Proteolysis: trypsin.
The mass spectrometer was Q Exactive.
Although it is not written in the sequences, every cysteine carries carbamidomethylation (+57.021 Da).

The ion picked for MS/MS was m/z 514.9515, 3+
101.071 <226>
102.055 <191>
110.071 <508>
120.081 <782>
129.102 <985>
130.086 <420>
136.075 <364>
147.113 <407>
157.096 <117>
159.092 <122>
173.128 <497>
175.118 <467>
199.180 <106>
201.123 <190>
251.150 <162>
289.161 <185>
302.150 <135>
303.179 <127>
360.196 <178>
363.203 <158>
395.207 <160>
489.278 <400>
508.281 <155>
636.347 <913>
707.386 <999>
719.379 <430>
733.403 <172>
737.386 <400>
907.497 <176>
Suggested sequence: HIGSLQTVAFSIGGR
How sure: very strong
Other contenders: none found
Modified residues: none
Chemical formula: C68H111N21O20
Calculated monoisotopic mass: 1541.8314 Da
Intensity explained: 67%
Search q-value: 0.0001
Order not fixed by the main ion series: H1-I2, G3-S4, S11-I12
Assigned peaks:
y(1): 175.12
y(3): 289.16
y(5): 489.28
y(7): 707.39
b(2): 251.15
b(4): 395.21
b(5): 508.28
b(6): 636.35
b(7): 737.39
b(9): 907.50
b(7)-H2O: 719.38
b(7)-H2O++: 360.20
int(SL-CO): 173.13
int(SL): 201.12
Imm-Q: 101.07
Imm-H: 110.07
Imm-F: 120.08